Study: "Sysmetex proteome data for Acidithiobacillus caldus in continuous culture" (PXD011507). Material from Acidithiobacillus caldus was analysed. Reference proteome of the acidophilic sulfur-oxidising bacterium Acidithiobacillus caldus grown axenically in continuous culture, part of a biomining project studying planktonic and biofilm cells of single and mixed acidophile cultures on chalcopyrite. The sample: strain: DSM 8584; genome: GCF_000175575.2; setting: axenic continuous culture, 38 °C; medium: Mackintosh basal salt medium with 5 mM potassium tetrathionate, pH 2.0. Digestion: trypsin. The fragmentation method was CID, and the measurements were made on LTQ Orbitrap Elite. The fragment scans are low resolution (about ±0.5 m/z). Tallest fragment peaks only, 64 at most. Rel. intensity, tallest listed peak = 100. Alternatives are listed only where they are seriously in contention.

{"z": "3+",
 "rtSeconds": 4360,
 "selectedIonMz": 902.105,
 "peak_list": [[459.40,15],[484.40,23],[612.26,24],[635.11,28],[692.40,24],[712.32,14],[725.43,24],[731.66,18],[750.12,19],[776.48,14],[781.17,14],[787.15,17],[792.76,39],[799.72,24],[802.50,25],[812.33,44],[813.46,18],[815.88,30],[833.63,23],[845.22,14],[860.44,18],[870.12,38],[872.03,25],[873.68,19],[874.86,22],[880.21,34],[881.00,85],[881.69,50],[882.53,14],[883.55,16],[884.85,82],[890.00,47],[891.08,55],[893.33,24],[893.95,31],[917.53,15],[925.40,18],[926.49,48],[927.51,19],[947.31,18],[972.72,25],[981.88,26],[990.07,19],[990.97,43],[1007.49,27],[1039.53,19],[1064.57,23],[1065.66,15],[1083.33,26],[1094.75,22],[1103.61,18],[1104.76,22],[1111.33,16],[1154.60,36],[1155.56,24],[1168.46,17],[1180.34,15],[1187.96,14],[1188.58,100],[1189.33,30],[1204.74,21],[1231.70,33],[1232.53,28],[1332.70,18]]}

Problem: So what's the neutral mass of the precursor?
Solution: 2703.293 Da, where the mass equals 3 times (m/z − 1.00728).

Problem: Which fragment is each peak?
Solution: 484.40 y(4) | 612.26 y(5) | 725.43 y(6) | 812.33 y(7) | 926.49 y(8) | 1039.53 y(9) | 1154.60 y(10) | 925.40 y(16)^2 | 990.07 y(17)^2 | 1083.33 y(18)^2 | 1187.96 y(20)^2 | 792.76 y(20)^3 | 1231.70 y(21)^2 | 833.63 b(14)^2 | 890.00 b(15)^2 | 947.31 b(16)^2 | 1111.33 b(19)^2 | 881.00 b(15)-18^2 | 813.46 y(7) isotope | 927.51 y(8) isotope | 1155.56 y(10) isotope

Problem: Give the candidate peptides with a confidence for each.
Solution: ELSPLWEMHQEGIDLNSIQWAAH
Conf.: 0.99
Close rivals: none close

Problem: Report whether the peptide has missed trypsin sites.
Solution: Missed sites: 0.

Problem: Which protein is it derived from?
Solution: Cysteine desulfurase IscS (iscS, A0A1E7YX73), residues 400 to 422.

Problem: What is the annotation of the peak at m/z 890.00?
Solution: It is b(15)^2 at m/z 890.00: the first 15 residues (ELSPLWEMHQEGIDL), charge 2+.

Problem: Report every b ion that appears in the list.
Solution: b14, b15, b16 and b19.